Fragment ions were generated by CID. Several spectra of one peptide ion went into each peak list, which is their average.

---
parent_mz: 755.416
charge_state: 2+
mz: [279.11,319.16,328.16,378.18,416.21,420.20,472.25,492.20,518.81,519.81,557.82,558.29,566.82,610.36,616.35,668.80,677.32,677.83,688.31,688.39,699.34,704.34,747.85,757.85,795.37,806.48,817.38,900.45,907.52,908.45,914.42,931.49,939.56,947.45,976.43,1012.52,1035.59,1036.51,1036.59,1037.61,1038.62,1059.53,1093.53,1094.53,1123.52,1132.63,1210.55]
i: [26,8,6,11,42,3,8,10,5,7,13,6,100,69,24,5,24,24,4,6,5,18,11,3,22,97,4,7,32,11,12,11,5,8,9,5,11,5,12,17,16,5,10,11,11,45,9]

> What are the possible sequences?
MFVPQTPVPPLQR
Match confidence: secure, 99%

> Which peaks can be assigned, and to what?
y5 610.36
y7 806.48
y8 907.52
y9 1035.59
y10 1132.63
y10 2+ 566.82
y11 2+ 616.35
b2 279.11
b3 378.18
b6 704.34
b8 900.45
y10-H2O 2+ 557.82
int. FVPQ 472.25
y9 M+1 1036.59

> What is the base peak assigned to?
Assignment for m/z 566.82: y10 2+, i.e. the last 10 residues (PQTPVPPLQR), charge 2+.

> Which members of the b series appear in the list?
b2, b3, b6 and b8.

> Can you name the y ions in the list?
y5, y7, y8, y9, y10 and y11.